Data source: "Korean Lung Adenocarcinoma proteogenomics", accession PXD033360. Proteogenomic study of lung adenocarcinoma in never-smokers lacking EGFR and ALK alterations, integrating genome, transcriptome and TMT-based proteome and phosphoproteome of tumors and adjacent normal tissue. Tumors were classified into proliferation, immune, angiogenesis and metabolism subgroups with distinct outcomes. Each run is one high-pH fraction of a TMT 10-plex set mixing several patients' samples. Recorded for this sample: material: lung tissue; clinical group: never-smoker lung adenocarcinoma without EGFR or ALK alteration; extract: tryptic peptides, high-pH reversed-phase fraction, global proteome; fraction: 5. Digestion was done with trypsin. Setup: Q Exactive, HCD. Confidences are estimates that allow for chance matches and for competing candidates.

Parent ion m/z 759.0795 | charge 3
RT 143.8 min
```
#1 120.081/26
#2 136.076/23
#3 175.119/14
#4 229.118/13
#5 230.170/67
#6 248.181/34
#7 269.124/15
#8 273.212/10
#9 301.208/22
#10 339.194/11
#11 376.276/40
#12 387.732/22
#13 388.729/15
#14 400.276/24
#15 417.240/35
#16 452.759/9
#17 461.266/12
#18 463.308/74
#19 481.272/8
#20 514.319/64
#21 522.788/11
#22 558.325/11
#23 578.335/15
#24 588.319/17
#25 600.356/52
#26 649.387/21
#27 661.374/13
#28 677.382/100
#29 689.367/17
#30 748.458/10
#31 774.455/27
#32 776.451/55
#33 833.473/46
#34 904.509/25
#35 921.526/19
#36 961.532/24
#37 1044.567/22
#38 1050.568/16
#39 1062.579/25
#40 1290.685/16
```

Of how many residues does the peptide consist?
Its length is 17 residues.

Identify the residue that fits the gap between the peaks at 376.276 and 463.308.
Observed 87.032, residue mass 87.032, matched to serine (S).

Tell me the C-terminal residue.
It is lysine (K).

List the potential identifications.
{"(+229.16)-AVNYVGAGTVEFIM(+15.99)DSK(+229.16)": "very likely"}

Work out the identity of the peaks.
120.081 imm(F) | 136.076 imm(Y) | 229.118 VE internal | 230.170 whole tag | 273.212 a1 | 301.208 b1 | 376.276 y1 | 400.276 b2 | 463.308 y2 | 514.319 b3 | 578.335 y3 | 649.387 a4 | 661.374 y4-CH4SO | 677.382 b4 | 748.458 a5 | 774.455 y5-CH4SO | 776.451 b5 | 833.473 b6 | 904.509 b7 | 921.526 y6-CH4SO | 961.532 b8 | 1044.567 b9-H2O | 1050.568 y7-CH4SO | 1062.579 b9 | 1290.685 b11

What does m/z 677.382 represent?
mz=677.382; ion=b4; description=the first 4 residues (AVNY), charge 1+

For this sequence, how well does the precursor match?
The calculated m/z equals 759.0730; accordingly, the error equals +8.6 ppm.

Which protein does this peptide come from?
Methylcrotonoyl-CoA carboxylase subunit alpha, mitochondrial (MCCC1, Q96RQ3), residues 312 to 328.